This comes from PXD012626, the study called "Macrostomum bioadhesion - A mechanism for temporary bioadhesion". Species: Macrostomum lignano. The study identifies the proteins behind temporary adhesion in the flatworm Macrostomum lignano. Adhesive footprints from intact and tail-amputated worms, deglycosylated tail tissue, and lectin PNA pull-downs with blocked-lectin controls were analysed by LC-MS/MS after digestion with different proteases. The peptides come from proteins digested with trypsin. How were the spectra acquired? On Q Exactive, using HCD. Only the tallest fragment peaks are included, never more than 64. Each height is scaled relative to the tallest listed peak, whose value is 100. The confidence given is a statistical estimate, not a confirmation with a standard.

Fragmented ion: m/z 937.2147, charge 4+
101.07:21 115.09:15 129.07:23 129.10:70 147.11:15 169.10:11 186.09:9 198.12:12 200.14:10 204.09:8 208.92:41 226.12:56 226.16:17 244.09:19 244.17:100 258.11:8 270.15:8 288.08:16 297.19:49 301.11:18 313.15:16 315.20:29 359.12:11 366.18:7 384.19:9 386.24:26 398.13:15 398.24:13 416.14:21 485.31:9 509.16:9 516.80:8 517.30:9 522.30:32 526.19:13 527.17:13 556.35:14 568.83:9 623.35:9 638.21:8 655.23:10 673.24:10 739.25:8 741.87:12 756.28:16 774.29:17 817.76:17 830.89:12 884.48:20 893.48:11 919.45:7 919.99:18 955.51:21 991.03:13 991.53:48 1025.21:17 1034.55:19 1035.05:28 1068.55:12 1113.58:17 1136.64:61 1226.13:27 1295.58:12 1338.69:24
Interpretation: GAGDDQETPAKPQPQSASAAASTNNSKPQQQVAVAAPK, probability 0.99
PTMs: none
Molecular formula: C155H253N49O59
Calculated monoisotopic mass: 3744.8303 Da
Precursor error: -0.2 ppm
Matched intensity: 87%
Cleavages seen: 21 of 37
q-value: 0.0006
Observed mass: 3744.830 Da
Stretches of unproven order: G1-A2, Q6-E7, P9-K11, P12-Q13, P14-Q15, S16-A17, S22-K27, P28-V32
Peak identities:
101.07 21 a2
115.09 15 unknown
129.07 23 b2
129.10 70 y1-H2O
147.11 15 y1
169.10 11 internal-PA
186.09 9 b3
198.12 12 internal-PQ-CO
200.14 10 internal-AK
204.09 8 unknown
208.92 41 unknown
226.12 56 internal-PQ
226.16 17 y2-H2O
244.09 19 internal-DQ
244.17 100 y2
258.11 8 internal-QE
270.15 8 internal-TPA
288.08 16 internal-GDD
297.19 49 y3-H2O
301.11 18 b4
313.15 16 internal-PQS
315.20 29 y3
359.12 11 internal-DDQ
366.18 7 unknown
384.19 9 internal-PQSA
386.24 26 y4
398.13 15 b5-H2O
398.24 13 internal-TPAK
416.14 21 b5
485.31 9 y5
509.16 9 unknown
516.80 8 unknown
517.30 9 unknown
522.30 32 internal-PAKPQ
526.19 13 b6-H2O
527.17 13 b6-NH3
556.35 14 y6
568.83 9 y11^2
623.35 9 unknown
638.21 8 unknown
655.23 10 b7-H2O
673.24 10 b7
739.25 8 unknown
741.87 12 unknown
756.28 16 b8-H2O
774.29 17 b8
817.76 17 y25^3
830.89 12 b17-H2O^2
884.48 20 y17^2
893.48 11 unknown
919.45 7 unknown
919.99 18 y18^2
955.51 21 y19^2
991.03 13 y20^2
991.53 48 y30^3
1025.21 17 y31^3
1034.55 19 y21^2
1035.05 28 y21^2+i
1068.55 12 unknown
1113.58 17 y23^2
1136.64 61 y11
1226.13 27 y25^2
1295.58 12 b13
1338.69 24 y27^2